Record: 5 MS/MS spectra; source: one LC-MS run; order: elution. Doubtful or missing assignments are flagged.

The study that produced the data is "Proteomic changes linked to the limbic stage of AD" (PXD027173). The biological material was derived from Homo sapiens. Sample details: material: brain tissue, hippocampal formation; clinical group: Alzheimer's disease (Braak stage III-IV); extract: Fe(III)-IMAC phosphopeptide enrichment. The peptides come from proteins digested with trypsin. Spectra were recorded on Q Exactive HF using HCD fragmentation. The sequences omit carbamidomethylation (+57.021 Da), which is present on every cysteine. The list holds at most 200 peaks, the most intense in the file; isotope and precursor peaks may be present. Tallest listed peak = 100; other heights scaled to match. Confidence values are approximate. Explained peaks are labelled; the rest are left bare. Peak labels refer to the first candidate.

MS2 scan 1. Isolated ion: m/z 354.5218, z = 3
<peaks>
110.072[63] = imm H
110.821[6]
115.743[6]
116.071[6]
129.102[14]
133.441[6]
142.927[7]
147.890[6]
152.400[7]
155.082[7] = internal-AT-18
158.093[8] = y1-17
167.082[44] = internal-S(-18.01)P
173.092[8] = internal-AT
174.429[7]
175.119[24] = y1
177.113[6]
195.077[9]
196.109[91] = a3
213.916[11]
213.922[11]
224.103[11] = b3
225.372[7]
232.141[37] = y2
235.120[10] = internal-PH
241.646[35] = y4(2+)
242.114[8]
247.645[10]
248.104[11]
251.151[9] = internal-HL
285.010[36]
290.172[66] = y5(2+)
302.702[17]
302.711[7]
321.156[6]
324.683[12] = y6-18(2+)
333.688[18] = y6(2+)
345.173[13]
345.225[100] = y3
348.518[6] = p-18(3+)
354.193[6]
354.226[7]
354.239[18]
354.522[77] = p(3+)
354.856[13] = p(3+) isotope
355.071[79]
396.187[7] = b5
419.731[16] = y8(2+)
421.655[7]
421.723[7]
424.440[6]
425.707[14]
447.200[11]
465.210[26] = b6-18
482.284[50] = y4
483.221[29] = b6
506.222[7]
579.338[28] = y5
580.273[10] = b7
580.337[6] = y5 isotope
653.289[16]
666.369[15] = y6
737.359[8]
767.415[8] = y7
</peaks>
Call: GS(-18.01)PATSPHLGR - 0.85; alternatively none of these - 0.15
Organism: Homo sapiens

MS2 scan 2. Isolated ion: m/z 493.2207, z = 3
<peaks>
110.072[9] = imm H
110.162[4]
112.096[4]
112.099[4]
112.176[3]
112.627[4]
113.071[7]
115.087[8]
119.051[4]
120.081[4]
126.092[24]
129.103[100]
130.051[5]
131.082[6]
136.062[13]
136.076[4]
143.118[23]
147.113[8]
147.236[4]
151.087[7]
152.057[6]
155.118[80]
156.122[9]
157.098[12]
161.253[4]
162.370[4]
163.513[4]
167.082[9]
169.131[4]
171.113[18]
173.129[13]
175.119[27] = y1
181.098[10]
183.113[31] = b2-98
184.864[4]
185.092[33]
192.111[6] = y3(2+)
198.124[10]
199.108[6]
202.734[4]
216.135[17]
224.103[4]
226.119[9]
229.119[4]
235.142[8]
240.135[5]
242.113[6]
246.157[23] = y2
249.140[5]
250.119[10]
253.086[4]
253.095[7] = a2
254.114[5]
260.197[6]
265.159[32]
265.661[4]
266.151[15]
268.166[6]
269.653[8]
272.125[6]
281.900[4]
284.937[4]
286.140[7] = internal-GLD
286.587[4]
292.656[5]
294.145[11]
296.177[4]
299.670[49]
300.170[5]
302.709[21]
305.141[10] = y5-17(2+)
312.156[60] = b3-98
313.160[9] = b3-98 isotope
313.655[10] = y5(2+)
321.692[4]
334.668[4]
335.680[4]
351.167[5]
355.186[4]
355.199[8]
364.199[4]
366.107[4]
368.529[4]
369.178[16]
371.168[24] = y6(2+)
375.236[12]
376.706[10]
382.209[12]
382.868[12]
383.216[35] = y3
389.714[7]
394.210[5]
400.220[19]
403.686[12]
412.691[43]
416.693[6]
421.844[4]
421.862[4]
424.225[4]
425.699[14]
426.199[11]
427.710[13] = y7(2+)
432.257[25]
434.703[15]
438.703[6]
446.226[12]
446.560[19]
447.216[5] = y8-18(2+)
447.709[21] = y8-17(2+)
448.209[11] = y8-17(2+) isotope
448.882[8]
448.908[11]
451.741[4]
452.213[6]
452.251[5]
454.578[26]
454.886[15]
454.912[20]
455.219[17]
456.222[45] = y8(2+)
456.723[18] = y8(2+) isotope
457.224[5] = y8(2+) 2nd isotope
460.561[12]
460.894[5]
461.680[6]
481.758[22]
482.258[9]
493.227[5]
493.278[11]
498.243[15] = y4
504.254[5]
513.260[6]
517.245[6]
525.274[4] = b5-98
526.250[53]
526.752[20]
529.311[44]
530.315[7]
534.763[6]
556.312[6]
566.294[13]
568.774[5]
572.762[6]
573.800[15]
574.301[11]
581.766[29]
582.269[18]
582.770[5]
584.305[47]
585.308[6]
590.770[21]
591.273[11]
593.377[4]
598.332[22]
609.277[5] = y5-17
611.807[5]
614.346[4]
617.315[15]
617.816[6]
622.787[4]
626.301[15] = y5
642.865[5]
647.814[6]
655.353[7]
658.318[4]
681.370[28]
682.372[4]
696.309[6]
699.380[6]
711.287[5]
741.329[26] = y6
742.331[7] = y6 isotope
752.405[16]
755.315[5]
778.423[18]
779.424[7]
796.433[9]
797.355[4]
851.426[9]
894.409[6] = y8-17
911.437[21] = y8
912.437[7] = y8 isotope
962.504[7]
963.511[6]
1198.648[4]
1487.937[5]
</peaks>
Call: S(+79.97)LERGLDQDHAR isolated at M+1 - 0.90
Organism: Homo sapiens

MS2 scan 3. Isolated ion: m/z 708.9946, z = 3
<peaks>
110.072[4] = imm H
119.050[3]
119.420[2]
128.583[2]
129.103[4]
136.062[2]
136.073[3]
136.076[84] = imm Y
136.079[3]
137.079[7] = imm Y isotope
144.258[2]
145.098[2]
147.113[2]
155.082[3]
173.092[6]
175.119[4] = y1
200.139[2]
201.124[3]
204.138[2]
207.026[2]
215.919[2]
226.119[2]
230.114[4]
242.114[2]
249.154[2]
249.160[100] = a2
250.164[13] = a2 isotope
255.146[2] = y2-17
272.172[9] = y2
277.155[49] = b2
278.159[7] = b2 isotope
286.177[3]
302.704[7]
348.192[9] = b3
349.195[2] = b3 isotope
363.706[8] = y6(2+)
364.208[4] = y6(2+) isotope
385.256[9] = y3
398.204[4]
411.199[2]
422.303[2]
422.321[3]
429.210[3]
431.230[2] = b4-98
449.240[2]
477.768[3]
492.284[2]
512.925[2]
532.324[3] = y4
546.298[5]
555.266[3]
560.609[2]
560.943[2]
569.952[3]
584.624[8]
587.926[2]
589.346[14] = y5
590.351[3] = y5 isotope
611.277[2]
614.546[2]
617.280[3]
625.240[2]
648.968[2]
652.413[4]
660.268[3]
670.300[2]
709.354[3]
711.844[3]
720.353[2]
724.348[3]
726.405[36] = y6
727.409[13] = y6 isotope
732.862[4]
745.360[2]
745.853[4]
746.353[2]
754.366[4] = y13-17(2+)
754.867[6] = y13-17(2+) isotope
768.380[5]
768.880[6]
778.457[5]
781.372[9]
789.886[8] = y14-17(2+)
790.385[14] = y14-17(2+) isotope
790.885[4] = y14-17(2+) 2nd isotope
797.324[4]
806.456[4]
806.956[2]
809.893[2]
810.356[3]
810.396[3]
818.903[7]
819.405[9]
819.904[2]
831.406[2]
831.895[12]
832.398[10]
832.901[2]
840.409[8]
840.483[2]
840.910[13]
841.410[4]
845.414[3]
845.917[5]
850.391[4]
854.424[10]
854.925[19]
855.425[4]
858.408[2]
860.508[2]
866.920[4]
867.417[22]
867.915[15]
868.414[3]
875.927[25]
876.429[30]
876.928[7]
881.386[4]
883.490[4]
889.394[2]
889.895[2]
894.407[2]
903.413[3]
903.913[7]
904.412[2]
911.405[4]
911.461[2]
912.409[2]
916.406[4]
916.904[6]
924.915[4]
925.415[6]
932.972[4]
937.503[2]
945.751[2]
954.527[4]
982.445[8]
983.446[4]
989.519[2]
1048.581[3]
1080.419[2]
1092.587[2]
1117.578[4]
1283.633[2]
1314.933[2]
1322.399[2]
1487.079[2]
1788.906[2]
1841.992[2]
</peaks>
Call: YLAT(+79.97)ASTMDHARHGFLPR isolated at M+1 - 0.40; alternatively YLATAS(+79.97)TMDHARHGFLPR isolated at M+1 - 0.25; alternatively none of these - 0.35

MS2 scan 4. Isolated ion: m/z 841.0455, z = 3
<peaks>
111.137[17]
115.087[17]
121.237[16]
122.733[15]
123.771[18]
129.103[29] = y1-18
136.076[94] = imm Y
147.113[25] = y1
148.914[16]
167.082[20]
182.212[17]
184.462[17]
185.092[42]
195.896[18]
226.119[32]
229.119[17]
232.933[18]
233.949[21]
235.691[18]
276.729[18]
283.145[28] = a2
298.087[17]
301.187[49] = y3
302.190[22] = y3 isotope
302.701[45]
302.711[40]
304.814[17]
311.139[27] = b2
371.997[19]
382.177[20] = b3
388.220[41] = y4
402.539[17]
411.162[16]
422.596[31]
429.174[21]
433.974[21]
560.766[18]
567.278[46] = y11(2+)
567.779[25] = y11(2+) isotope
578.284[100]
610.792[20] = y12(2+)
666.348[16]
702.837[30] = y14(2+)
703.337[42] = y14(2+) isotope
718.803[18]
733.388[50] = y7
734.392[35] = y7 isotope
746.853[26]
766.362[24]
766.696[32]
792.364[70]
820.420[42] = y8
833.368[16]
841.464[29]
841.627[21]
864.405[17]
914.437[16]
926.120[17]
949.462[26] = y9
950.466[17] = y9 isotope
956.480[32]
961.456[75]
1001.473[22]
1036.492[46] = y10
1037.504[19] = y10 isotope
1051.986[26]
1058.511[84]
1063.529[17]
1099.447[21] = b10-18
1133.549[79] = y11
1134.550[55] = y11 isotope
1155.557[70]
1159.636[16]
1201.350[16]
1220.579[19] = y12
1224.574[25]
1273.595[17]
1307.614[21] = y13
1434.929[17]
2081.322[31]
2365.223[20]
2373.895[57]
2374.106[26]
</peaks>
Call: YFASSS(+79.97)PPLSPSSPSESPTFSPGK - 0.60; alternatively YFASS(+79.97)SPPLSPSSPSESPTFSPGK - 0.15; alternatively YFASSSPPLS(+79.97)PSSPSESPTFSPGK - 0.15; alternatively YFAS(+79.97)SSPPLSPSSPSESPTFSPGK - 0.10
Organism: Homo sapiens

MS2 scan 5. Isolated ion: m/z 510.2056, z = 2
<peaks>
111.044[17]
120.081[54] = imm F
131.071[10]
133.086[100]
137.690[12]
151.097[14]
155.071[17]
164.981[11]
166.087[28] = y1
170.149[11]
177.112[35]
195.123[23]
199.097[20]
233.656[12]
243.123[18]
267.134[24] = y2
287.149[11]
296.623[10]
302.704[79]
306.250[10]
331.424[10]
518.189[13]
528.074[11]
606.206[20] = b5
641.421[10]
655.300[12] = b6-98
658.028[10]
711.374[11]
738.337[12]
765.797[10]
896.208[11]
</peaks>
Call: HS(+79.97)GPFFTF - 0.70; alternatively none of these - 0.30